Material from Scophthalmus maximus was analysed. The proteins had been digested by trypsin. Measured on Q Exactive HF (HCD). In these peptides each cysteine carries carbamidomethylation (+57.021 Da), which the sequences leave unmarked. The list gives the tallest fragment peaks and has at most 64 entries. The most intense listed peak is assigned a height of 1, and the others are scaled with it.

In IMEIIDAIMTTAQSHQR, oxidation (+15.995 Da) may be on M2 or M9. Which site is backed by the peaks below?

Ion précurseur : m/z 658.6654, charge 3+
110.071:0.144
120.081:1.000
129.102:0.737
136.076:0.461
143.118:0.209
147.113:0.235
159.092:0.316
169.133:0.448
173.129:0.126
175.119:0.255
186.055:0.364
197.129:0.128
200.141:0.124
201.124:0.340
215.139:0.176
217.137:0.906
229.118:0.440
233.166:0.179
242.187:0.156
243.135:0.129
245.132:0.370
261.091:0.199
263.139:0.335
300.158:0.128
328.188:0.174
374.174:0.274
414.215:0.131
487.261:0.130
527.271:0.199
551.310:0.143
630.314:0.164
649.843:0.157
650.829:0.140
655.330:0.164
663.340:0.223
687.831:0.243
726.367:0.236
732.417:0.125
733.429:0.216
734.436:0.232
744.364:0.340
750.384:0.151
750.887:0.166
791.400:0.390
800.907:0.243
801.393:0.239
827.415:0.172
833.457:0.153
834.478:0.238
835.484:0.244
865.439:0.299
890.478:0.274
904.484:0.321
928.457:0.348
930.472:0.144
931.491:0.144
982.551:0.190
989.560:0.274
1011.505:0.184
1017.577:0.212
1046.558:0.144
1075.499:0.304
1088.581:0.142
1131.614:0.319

The observation of b2+ at 245.132, y13++ at 744.364 and y9+ at 1075.499 is consistent with M9 and inconsistent with M2. M9 is the site: IMEIIDAIM(ox)TTAQSHQR.

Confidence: 0.99
Marked peaks:
175.119 → y1+
527.271 → y4+
655.330 → y5+
726.367 → y6+
827.415 → y7+
414.215 → y7++
928.457 → y8+
1075.499 → y9+
630.314 → y11++
687.831 → y12++
744.364 → y13++
800.907 → y14++
865.439 → y15++
245.132 → b2+
374.174 → b3+
487.261 → b4+
1011.505 → y9-CH4SO+
217.137 → a2+
300.158 → int IDA
110.071 → Imm-H